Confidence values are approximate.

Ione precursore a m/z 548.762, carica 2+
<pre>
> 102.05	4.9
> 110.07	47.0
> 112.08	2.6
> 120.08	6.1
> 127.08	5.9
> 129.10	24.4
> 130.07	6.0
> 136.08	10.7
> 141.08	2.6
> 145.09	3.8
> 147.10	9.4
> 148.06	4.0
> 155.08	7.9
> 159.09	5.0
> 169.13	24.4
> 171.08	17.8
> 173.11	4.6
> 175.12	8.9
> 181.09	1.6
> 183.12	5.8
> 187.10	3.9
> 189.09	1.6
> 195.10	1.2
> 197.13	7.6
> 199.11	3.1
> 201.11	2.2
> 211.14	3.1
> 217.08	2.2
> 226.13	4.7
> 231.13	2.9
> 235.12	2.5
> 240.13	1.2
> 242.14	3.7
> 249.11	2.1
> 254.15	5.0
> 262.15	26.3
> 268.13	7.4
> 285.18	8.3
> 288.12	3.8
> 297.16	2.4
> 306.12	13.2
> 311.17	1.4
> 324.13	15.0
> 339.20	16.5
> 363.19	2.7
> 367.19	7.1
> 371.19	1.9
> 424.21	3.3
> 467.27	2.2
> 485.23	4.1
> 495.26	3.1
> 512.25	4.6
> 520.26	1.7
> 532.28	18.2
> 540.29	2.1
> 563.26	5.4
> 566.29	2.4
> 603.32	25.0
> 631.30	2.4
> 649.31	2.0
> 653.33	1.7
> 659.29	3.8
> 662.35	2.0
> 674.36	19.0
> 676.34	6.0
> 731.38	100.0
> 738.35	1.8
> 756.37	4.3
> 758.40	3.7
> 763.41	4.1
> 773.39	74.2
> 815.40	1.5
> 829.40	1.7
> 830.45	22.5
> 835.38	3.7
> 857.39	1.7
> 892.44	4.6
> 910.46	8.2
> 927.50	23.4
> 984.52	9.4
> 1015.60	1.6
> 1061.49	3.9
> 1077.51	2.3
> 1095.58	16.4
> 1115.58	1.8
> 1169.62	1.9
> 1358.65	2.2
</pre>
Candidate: GEHPLWDSR
Assignment confidence: 0.99
Other possibilities: -
Mods: none | Elemental formula: C48H69N15O15 | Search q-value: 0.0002 | Stretches of unproven order: W6-D7
Peak labels: 175.12 is y1 | 262.15 is y2 | 563.26 is y4 | 676.34 is y5 | 773.39 is y6 | 910.46 is y7 | 520.26 is y8^2+ | 324.13 is b3 | 835.38 is b7 | 756.37 is y6-17 | 892.44 is y7-18 | 306.12 is b3-18 | 512.25 is internal-PLWD | 102.05 is immonium E | 110.07 is immonium H | 159.09 is immonium W

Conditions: The proteins had been digested by trypsin.